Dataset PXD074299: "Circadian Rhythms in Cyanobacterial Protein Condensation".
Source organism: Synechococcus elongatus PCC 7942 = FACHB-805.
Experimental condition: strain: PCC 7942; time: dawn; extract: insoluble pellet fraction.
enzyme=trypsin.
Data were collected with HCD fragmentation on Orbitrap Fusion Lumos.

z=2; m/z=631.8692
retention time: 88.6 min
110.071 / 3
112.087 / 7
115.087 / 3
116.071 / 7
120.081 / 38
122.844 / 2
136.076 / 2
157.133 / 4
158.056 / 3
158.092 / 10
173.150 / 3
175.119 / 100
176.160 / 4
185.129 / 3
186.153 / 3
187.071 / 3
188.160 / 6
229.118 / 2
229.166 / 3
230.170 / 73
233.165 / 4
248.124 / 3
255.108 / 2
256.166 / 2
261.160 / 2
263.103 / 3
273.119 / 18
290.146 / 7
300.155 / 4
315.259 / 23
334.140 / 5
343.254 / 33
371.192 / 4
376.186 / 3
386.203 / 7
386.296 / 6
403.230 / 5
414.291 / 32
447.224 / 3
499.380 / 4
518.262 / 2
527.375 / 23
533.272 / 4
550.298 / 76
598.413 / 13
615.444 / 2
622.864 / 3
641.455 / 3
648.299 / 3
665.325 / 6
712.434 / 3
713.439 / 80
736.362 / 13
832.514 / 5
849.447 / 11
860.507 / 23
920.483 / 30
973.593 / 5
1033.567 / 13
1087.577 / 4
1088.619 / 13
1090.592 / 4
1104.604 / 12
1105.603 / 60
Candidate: (tmt)-LAIADFLDR, probability 0.99
Modified residues: a TMT 6/10/11-plex tag on the N-terminus
Molecular formula: C55[13C]4H96N13[15N]O16
Monoisotopic mass: 1261.7233 Da
Precursor error: +0.4 ppm
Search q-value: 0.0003
Protein match: Ribonuclease 3 (rnc, Q31MP4)
Residues: 67-75
Species: Synechococcus elongatus
Observed mass: 1261.724 Da
Order not shown by the fragments: none
Assignments:
m/z 175.12: y1
m/z 713.44: b5
m/z 550.30: y4
m/z 230.17: intact tag
m/z 120.08: imm(F)
m/z 343.25: b1
m/z 414.29: b2
m/z 920.48: y8
m/z 527.38: b3
m/z 315.26: a1
m/z 860.51: b6
m/z 273.12: y2-NH3
m/z 736.36: y6
m/z 598.41: b4
m/z 1088.62: b8
m/z 849.45: y7
m/z 158.09: y1-NH3
m/z 290.15: y2
m/z 112.09: imm(R-NH3)
m/z 386.20: y3-NH3
m/z 386.30: a2
m/z 665.33: y5
m/z 973.59: b7
m/z 403.23: y3
m/z 832.51: a6
m/z 334.14: ADF internal
m/z 233.17: FL-CO internal
m/z 499.38: a3
m/z 371.19: AIAD internal
m/z 533.27: y4-NH3
m/z 157.13: AI-CO internal
m/z 300.16: IAD internal
m/z 185.13: AI internal
m/z 648.30: y5-NH3
m/z 187.07: AD internal
m/z 447.22: IADF internal
m/z 263.10: DF internal
m/z 376.19: DFL internal
m/z 622.86: p-H2O++
m/z 261.16: FL internal
m/z 229.12: LD internal
m/z 256.17: AIA internal